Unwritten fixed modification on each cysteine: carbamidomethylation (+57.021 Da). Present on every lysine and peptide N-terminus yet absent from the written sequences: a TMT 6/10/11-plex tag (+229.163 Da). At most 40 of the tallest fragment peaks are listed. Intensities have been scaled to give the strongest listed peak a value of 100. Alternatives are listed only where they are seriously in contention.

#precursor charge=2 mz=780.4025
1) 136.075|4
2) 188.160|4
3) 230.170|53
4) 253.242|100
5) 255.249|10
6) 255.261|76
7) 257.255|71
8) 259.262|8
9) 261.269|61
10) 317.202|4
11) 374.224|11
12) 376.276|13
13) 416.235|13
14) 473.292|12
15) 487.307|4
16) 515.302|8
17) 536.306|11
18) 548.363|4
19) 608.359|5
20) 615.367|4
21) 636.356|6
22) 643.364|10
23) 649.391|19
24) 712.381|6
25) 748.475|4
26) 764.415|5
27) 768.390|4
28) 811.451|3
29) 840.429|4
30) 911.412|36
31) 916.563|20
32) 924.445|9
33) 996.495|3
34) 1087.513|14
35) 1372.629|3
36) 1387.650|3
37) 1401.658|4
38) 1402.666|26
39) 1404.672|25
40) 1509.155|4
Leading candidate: SGVYCDICK
Chance of being right: 99%
Calculated monoisotopic mass: 1558.7889 Da
Precursor error: +1.0 ppm
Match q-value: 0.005
Taxon: Mytilus galloprovincialis
Explained peaks:
1) 136.075|4 (imm. Y)
2) 188.160|4 (n/a)
3) 230.170|53 (whole tag)
4) 253.242|100 (n/a)
5) 255.249|10 (n/a)
6) 255.261|76 (n/a)
7) 257.255|71 (n/a)
8) 259.262|8 (n/a)
9) 261.269|61 (n/a)
10) 317.202|4 (b1)
11) 374.224|11 (b2)
12) 376.276|13 (y1)
13) 416.235|13 (n/a)
14) 473.292|12 (b3)
15) 487.307|4 (n/a)
16) 515.302|8 (n/a)
17) 536.306|11 (y2)
18) 548.363|4 (n/a)
19) 608.359|5 (a4)
20) 615.367|4 (n/a)
21) 636.356|6 (b4)
22) 643.364|10 (n/a)
23) 649.391|19 (y3)
24) 712.381|6 (n/a)
25) 748.475|4 (n/a)
26) 764.415|5 (y4)
27) 768.390|4 (n/a)
28) 811.451|3 (n/a)
29) 840.429|4 (n/a)
30) 911.412|36 (b6)
31) 916.563|20 (n/a)
32) 924.445|9 (y5)
33) 996.495|3 (n/a)
34) 1087.513|14 (y6)
35) 1372.629|3 (n/a)
36) 1387.650|3 (n/a)
37) 1401.658|4 (n/a)
38) 1402.666|26 (n/a)
39) 1404.672|25 (n/a)
40) 1509.155|4 (n/a)

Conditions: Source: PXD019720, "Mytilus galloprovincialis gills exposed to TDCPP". Species: Mytilus galloprovincialis. Digestion of the proteins employed trypsin. The mass spectrometer was LTQ Orbitrap Elite.